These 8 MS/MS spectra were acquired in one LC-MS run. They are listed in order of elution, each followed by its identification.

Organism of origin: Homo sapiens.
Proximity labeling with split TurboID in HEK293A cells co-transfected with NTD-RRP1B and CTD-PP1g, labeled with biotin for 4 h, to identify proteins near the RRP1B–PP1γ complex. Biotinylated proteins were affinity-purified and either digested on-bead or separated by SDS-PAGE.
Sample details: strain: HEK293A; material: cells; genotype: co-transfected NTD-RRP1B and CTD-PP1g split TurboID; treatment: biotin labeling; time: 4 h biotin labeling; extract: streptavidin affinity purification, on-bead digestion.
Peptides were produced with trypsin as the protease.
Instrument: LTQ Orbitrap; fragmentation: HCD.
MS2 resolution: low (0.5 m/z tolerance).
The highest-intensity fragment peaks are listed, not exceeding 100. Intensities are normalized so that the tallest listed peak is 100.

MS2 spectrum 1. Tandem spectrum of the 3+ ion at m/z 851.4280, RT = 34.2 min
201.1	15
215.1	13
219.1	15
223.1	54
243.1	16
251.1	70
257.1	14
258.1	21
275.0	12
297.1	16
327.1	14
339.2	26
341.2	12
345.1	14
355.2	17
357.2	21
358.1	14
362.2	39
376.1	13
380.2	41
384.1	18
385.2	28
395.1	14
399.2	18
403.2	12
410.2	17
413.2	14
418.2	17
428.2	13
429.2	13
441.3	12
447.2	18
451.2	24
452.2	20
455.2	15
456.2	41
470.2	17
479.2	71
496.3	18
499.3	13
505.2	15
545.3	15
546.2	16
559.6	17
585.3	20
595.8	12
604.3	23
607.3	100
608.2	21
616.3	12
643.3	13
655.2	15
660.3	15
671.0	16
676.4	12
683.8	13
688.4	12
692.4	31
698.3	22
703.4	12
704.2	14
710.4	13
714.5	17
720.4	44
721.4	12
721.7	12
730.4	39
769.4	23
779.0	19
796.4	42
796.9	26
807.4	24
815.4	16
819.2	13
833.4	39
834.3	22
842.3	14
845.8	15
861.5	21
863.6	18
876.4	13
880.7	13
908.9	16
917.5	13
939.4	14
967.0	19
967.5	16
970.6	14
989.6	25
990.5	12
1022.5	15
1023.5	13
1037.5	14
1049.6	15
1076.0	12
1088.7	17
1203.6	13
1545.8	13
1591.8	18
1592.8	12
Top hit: QSGEAFVELGSEDDVKMALKKDR
Est. probability: 0.98
Calculated monoisotopic mass: 2551.2588 Da
From protein: Heterogeneous nuclear ribonucleoprotein F (HNRNPF, P52597)
Fragment assignments: 418.2 y3, 546.2 y4, 730.4 y6, 861.5 y7, 989.6 y8, 1088.7 y9, 1203.6 y10, 1591.8 y14, 796.4 y14++, 917.5 y16++, 967.0 y17++, 1076.0 y19++, 384.1 b4-H2O, 385.2 b4-NH3, 455.2 b5-H2O, 456.2 b5-NH3, 845.8 precursor-H2O+++, 990.5 y8 isotope, 1592.8 y14 isotope

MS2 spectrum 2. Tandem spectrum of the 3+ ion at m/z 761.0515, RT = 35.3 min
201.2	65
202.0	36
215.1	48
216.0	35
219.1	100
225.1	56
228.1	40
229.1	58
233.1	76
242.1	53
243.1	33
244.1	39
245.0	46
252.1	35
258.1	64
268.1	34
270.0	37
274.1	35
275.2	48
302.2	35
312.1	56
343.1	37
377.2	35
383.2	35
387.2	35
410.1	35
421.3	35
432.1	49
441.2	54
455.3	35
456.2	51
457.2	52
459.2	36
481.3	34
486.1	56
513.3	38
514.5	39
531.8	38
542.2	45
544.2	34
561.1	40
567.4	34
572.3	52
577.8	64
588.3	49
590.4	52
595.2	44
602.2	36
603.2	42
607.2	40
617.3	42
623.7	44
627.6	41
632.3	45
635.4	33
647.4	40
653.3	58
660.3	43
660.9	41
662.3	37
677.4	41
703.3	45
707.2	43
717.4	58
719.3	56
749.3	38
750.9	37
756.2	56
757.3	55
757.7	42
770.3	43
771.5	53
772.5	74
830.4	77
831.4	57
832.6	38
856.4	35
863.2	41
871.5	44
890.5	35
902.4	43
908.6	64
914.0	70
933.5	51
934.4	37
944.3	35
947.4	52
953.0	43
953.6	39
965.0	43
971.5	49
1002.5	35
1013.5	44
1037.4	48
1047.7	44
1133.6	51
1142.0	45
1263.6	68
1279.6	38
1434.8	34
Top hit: QSGEAFVELGSEDDVKMALKK
Est. probability: 0.99
Calculated monoisotopic mass: 2280.1308 Da
From protein: Heterogeneous nuclear ribonucleoprotein F (HNRNPF, P52597)
Fragment assignments: 275.2 y2, 459.2 y4, 590.4 y5, 1047.7 y9, 1263.6 y11, 632.3 y11++, 660.9 y12++, 717.4 y13++, 719.3 b7, 947.4 b18++, 245.0 a3

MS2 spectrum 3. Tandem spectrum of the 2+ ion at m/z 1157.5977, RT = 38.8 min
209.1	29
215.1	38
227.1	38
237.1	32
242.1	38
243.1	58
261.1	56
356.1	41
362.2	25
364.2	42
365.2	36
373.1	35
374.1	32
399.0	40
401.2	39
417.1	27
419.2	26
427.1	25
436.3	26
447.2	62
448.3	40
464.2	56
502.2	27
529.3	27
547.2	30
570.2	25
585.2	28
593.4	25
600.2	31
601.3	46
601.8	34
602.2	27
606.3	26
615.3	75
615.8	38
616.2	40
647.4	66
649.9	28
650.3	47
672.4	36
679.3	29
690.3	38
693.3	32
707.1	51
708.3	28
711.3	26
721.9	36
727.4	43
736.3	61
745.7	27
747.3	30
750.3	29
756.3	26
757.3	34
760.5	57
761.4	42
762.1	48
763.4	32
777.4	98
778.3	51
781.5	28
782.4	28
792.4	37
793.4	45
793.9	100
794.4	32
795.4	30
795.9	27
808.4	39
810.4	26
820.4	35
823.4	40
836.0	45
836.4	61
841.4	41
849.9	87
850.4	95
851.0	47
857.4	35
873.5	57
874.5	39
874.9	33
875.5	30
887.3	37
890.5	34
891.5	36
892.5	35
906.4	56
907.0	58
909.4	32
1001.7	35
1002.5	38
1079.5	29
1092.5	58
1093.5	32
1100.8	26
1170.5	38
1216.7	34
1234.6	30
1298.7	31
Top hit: KVHVTKDM(+15.99)TLEGDDLILEIE
Est. probability: 0.99
Calculated monoisotopic mass: 2313.1774 Da
From protein: Pyruvate carboxylase, mitochondrial (PC, P11498)
Fragment assignments: 261.1 y2, 464.2 b4, 693.3 b6, 808.4 b7, 1298.7 b11, 649.9 b11++, 711.3 y6-H2O, 436.3 a4

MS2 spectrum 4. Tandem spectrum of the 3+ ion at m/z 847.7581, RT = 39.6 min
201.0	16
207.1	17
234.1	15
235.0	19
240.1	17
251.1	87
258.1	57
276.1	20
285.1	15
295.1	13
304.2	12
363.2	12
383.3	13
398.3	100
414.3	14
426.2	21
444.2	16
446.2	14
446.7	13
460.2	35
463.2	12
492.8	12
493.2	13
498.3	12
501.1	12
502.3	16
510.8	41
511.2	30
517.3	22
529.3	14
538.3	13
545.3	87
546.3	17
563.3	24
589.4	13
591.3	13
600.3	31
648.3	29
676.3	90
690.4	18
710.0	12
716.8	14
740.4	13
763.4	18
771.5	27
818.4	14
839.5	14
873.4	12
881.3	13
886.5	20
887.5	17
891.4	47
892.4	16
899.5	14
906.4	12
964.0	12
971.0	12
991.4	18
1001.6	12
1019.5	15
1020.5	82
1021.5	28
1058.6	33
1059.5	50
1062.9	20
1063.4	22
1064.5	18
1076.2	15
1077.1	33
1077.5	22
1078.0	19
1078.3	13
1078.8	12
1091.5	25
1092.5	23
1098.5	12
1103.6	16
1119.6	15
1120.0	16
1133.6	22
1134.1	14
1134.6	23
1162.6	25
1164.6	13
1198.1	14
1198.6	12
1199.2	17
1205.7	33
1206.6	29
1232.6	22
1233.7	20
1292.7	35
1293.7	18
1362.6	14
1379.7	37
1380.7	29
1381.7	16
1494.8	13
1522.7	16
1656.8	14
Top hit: DGFRLSSQEAASSFGDDRLLIEK
Est. probability: 0.99
Calculated monoisotopic mass: 2540.2507 Da
From protein: Propionyl-CoA carboxylase alpha chain, mitochondrial (PCCA, P05165)
Fragment assignments: 276.1 y2, 502.3 y4, 771.5 y6, 886.5 y7, 1001.6 y8, 1058.6 y9, 1205.7 y10, 1292.7 y11, 1379.7 y12, 690.4 y12++, 589.4 b5, 295.1 b5++, 676.3 b6, 763.4 b7, 891.4 b8, 446.2 b8++, 510.8 b9++, 1091.5 b10, 1162.6 b11, 964.0 b18++, 1077.1 b20++, 1133.6 b21++, 1198.1 b22++, 258.1 y2-H2O, 873.4 b8-H2O, 1522.7 b15-H2O, 648.3 a6, 1020.5 b9 or b19++, 892.4 b8 isotope, 1206.6 y10 isotope, 1293.7 y11 isotope, 1380.7 y12 isotope

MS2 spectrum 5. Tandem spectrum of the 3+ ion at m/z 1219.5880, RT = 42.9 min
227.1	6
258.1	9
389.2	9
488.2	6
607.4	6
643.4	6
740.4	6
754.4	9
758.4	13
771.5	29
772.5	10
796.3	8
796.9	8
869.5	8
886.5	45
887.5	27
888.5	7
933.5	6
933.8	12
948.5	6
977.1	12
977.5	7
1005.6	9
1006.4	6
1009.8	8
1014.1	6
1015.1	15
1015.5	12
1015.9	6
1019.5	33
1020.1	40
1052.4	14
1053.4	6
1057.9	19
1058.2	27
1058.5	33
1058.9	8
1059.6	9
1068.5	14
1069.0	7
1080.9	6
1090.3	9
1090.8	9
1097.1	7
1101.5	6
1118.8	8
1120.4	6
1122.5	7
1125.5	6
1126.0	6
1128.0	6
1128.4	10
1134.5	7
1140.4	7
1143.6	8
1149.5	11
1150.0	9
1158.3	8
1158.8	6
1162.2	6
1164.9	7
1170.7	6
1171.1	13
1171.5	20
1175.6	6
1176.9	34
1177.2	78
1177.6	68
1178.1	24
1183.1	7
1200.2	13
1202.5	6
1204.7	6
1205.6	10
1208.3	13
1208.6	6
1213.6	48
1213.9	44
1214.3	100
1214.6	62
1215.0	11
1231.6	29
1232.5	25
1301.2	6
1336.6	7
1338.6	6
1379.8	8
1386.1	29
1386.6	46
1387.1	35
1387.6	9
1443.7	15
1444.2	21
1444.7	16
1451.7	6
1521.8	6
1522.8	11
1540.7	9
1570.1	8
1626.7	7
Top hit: IAWDDEETRDGFRLSSQEAASSFGDDRLLIEK
Est. probability: 0.90
Calculated monoisotopic mass: 3655.7390 Da
From protein: Propionyl-CoA carboxylase alpha chain, mitochondrial (PCCA, P05165)
Fragment assignments: 389.2 y3, 771.5 y6, 886.5 y7, 1058.5 y9, 1205.6 y10, 1379.8 y12, 977.1 y18++, 1019.5 y27+++, 1058.2 y28+++, 1158.3 y30+++, 1231.6 b10, 796.3 b13++, 1068.5 b18++, 1183.1 b21++, 1386.6 b25++, 1443.7 b26++, 1015.1 b27+++, 1171.1 b31+++, 869.5 y7-NH3, 1204.7 y22-H2O++, 933.8 y17++ or y25+++, 1090.3 b29+++ or y29-H2O+++, 772.5 y6 isotope, 887.5 y7 isotope, 1232.5 b10 isotope

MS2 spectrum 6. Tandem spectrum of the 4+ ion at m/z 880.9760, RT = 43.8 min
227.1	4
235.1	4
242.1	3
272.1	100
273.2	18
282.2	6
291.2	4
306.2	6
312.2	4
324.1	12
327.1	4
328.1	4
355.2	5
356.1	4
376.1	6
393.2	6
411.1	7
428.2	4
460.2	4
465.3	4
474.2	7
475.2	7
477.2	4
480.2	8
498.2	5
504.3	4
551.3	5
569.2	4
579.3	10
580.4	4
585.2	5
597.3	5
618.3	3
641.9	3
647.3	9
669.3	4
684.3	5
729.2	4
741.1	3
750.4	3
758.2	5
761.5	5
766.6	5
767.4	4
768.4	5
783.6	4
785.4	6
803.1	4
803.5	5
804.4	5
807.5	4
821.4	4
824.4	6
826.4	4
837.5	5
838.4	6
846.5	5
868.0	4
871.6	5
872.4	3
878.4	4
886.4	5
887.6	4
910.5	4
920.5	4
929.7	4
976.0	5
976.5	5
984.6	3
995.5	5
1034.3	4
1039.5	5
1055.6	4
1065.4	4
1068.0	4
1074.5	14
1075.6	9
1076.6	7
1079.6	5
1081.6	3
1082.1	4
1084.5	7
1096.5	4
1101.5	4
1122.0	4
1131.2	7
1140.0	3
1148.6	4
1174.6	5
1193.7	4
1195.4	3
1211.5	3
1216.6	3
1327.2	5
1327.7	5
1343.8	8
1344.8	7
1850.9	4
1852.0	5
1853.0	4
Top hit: SVHSSVPLLNSKDPIDRIIEFVPTKTPYDPR
Est. probability: 0.99
Calculated monoisotopic mass: 3519.8726 Da
From protein: Acetyl-CoA carboxylase 1 (ACACA, Q13085)
Fragment assignments: 272.1 y2, 647.3 y5, 1074.5 y9, 324.1 b3, 411.1 b4, 498.2 b5, 597.3 b6, 807.5 b8, 920.5 b9, 1174.6 b21++, 306.2 b3-H2O, 393.2 b4-H2O, 480.2 b5-H2O, 579.3 b6-H2O, 580.4 b6-H2O isotope, 1075.6 y9 isotope

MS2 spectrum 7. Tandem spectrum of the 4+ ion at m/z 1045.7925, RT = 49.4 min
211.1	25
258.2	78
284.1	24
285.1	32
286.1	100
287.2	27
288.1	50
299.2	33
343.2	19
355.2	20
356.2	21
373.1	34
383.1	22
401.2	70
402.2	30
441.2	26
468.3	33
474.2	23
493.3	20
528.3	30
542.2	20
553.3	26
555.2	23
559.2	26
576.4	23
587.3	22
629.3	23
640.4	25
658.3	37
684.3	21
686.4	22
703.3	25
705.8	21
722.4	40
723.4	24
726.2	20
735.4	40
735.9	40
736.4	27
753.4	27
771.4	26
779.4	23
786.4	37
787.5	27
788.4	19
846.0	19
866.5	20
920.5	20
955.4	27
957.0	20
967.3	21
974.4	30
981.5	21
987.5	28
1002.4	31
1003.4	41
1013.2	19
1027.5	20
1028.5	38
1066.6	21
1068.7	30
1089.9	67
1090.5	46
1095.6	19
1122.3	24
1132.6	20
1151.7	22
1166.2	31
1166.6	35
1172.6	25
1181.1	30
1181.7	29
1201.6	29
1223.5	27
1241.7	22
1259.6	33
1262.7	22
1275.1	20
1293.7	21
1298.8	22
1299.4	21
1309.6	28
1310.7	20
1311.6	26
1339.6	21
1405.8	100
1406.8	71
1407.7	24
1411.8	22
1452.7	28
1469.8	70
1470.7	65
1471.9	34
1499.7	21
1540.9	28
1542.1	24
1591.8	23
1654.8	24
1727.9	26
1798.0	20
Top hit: VWDDGIIDPADTRLVLGLSFSAALNAPIEKTDFGIFRM(+15.99)
Est. probability: 0.90
Calculated monoisotopic mass: 4179.1351 Da
From protein: Methylcrotonoyl-CoA carboxylase beta chain, mitochondrial (MCCC2, Q9HCC0)
Fragment assignments: 786.4 y6, 1002.4 y8, 1259.6 y10, 1469.8 y12, 735.4 y12++, 1540.9 y13, 1654.8 y14, 1172.6 y21++, 1089.9 y30+++, 286.1 b2, 401.2 b3, 686.4 b6, 1132.6 b32+++, 1241.7 y10-H2O, 383.1 b3-H2O, 555.2 b5-H2O, 258.2 a2, 373.1 a3, 771.4 a7 or y13++, 1470.7 y12 isotope

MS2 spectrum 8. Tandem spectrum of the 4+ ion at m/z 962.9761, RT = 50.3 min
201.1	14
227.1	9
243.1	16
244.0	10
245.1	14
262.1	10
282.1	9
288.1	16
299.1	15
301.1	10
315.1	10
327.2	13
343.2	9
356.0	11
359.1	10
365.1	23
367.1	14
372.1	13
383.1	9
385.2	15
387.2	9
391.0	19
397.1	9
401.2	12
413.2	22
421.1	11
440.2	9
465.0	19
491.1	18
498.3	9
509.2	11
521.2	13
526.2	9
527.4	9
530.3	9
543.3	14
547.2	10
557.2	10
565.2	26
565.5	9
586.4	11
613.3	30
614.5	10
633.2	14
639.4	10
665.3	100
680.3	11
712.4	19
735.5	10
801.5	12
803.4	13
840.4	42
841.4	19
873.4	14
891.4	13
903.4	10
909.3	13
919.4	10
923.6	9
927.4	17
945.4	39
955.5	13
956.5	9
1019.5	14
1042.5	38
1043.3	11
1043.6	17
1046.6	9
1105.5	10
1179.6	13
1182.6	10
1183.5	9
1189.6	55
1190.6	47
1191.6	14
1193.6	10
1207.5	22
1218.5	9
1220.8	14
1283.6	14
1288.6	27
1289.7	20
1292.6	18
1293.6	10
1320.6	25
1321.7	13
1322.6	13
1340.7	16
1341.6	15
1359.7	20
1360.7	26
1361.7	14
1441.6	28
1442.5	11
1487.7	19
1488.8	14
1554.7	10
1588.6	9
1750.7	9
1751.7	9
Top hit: SAEDELAMRGFLQEGDLISAEVQAVFSDGAVSLHTR
Est. probability: 0.99
Calculated monoisotopic mass: 3847.8687 Da
From protein: Exosome complex component RRP4 (EXOSC2, Q13868)
Fragment assignments: 413.2 y3, 526.2 y4, 613.3 y5, 712.4 y6, 840.4 y8, 955.5 y9, 1042.5 y10, 1189.6 y11, 1288.6 y12, 1359.7 y13, 680.3 y13++, 1487.7 y14, 288.1 b3, 1207.5 b11, 1320.6 b12, 509.2 y4-NH3, 385.2 b4-H2O, 1292.6 a12, 614.5 y5 isotope, 841.4 y8 isotope, 956.5 y9 isotope, 1190.6 y11 isotope, 1289.7 y12 isotope, 1488.8 y14 isotope